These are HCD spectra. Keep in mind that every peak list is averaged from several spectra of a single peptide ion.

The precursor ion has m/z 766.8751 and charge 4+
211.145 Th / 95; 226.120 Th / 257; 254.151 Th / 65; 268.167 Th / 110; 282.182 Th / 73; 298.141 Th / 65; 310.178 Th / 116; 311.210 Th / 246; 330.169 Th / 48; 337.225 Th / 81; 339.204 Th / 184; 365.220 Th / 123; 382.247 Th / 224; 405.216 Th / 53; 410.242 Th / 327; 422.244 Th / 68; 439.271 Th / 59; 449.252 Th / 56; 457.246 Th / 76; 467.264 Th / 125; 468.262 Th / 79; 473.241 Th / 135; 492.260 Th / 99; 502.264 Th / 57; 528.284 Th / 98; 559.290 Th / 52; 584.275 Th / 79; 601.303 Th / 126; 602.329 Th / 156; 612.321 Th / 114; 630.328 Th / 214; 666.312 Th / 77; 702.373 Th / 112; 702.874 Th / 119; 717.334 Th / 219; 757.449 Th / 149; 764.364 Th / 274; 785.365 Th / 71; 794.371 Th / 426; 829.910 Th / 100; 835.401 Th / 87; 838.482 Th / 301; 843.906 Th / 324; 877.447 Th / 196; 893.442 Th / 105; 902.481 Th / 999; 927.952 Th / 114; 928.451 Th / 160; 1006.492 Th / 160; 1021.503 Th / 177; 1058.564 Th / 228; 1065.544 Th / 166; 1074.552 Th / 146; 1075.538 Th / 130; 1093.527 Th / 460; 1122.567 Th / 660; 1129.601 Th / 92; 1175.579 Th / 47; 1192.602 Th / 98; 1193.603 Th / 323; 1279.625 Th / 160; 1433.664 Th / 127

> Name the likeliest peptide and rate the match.
1. ANTDKKEYAPAEDPGVVSVSEIYQYYK 99%

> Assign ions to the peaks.
1093.527 [y8], 794.371 [b15++], 843.906 [b16++], 764.364 [y5], 717.334 [b13++], 877.447 [y6], 1021.503 [b9], 1006.492 [y7], 928.451 [b18-NH3++], 1279.625 [y10], 473.241 [y3], 1433.664 [b13], 601.303 [y4], 310.178 [y2], 927.952 [b18-H2O++], 893.442 [b17++], 1192.602 [y9], 835.401 [b16-NH3++], 584.275 [y4-NH3], 785.365 [b15-H2O++], 254.151 [int(PGV)], 298.141 [int(PAE)], 405.216 [int(IYQ)], 330.169 [int(SEI)], 1175.579 [y9-NH3]

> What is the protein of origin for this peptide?
Transaldolase B (talB, P0A870), residues 188 to 214.